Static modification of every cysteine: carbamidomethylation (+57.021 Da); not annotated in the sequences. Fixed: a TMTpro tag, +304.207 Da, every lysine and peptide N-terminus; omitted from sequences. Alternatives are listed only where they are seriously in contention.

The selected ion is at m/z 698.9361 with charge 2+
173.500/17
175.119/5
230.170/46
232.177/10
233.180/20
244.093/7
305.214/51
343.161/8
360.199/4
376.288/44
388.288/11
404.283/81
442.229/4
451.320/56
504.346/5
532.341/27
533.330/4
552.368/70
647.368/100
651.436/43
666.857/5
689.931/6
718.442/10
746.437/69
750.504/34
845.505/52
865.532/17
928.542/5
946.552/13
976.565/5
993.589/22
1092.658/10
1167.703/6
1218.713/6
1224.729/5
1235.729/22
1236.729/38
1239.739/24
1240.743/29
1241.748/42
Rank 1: VQDVVTK [99%]
Mods: only the fixed ones
Molecular formula: C50[13C]14H111N11[15N]4O18
Monoisotopic mass: 1395.8583 Da
Error: -0.4 ppm
Matched intensity: 71%
Bond coverage: 6 of 6
Fragment annotation: 647.368 -> b3 | 404.283 -> b1 | 552.368 -> y2 | 746.437 -> b4 | 451.320 -> y1 | 845.505 -> b5 | 305.214 -> whole tag | 376.288 -> a1 | 651.436 -> y3 | 750.504 -> y4 | 532.341 -> b2 | 993.589 -> y6 | 865.532 -> y5 | 946.552 -> b6 | 718.442 -> a4 | 343.161 -> internal-QDV | 244.093 -> internal-QD | 689.931 -> parent-H2O^2+ | 976.565 -> y6-NH3 | 928.542 -> b6-H2O | 504.346 -> a2 | 442.229 -> internal-QDVV

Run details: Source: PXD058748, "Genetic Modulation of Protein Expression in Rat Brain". Sample source (organism): Rattus norvegicus. Conditions of this sample: material: whole brain. Peptides were generated by digestion with trypsin. The spectra come from Orbitrap Fusion, and fragmentation was by HCD.